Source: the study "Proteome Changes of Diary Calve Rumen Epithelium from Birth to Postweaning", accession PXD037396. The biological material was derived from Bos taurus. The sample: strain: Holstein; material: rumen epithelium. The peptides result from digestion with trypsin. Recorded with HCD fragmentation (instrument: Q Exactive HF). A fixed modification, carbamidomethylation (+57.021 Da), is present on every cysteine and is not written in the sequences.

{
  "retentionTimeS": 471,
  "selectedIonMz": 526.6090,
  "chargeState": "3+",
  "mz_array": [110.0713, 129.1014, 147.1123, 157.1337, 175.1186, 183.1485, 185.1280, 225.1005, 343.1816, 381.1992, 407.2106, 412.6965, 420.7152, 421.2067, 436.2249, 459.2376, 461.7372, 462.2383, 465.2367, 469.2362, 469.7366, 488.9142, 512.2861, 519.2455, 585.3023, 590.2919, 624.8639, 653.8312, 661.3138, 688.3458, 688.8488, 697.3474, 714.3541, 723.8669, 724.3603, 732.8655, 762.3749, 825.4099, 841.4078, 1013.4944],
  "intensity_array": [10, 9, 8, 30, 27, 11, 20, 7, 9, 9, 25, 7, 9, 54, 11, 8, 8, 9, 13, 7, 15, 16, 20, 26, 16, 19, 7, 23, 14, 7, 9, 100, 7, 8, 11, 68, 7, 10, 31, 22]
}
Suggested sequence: LASHRPGPTAASQER (99%)
Modifications: none; Elemental formula: C65H108N24O22; Monoisotopic mass: 1576.8070 Da; Precursor error: -1.2 ppm; Explained intensity: 74%; Bonds covered: 9 of 14; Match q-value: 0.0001; From protein: Chromosome 23 C6orf132 homolog (C23H6orf132, A0A3Q1LLX1); Protein's organism: Bos taurus; Precursor neutral mass: 1576.805 Da; Residues whose order the peaks leave open: P6-P8, T9-A10, S12-E14
Fragment matches:
- imm. H, 110.0713
- a2, 157.1337
- y1, 175.1186
- b2, 185.1280
- int. SHR, 381.1992
- y8-H2O++, 421.2067
- y12+++, 436.2249
- y13+++, 465.2367
- y14+++, 488.9142
- y4, 519.2455
- y11++, 585.3023
- y5, 590.2919
- y12++, 653.8312
- y13-H2O++, 688.3458
- y13-H2O++ iso1, 688.8488
- y13++, 697.3474
- y14-H2O++, 723.8669
- y14-NH3++, 724.3603
- y14++, 732.8655
- y7, 762.3749
- y8-H2O, 841.4078
- y10, 1013.4944